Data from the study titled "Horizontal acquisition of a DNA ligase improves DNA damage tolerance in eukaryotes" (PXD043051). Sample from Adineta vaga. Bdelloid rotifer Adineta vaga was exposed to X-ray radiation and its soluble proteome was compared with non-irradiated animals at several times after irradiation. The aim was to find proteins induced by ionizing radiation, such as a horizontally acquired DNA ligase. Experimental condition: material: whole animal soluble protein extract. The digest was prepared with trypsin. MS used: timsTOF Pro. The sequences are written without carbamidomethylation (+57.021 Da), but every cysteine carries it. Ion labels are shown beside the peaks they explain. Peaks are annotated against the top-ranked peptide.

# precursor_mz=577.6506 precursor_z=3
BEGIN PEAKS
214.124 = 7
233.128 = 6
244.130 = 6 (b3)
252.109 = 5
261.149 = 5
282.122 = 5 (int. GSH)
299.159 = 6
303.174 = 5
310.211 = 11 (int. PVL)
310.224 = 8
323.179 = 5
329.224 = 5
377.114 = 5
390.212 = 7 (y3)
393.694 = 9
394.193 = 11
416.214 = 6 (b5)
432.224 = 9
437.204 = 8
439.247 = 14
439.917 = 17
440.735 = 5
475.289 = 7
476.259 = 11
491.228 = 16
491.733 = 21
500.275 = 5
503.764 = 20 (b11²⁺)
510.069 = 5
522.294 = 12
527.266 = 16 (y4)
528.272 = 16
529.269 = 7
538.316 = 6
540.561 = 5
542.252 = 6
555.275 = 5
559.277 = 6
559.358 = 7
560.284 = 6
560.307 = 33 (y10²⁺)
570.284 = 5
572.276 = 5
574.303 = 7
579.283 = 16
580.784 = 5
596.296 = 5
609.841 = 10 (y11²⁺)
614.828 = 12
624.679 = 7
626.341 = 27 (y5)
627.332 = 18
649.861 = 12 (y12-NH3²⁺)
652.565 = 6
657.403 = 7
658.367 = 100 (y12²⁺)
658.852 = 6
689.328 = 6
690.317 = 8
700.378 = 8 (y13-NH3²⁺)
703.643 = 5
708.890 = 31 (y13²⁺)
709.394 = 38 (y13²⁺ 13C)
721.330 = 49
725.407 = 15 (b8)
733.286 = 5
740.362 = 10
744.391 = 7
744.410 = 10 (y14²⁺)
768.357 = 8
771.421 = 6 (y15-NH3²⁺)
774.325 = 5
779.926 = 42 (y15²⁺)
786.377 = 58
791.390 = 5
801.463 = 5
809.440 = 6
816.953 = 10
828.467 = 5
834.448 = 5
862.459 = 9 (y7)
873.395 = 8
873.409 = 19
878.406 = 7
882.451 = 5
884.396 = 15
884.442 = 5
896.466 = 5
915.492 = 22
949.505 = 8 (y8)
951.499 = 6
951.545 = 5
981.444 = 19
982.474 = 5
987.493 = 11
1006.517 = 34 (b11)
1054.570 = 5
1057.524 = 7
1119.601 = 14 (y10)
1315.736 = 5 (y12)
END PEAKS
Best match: TAAATPVLGSHVVHQSR - high
Modified residues: none; Molecular formula: C74H123N25O23; Backbone bonds with an ion: 13 of 16; Observed mass: 1729.930 Da; Specificity: one end was not made by the enzyme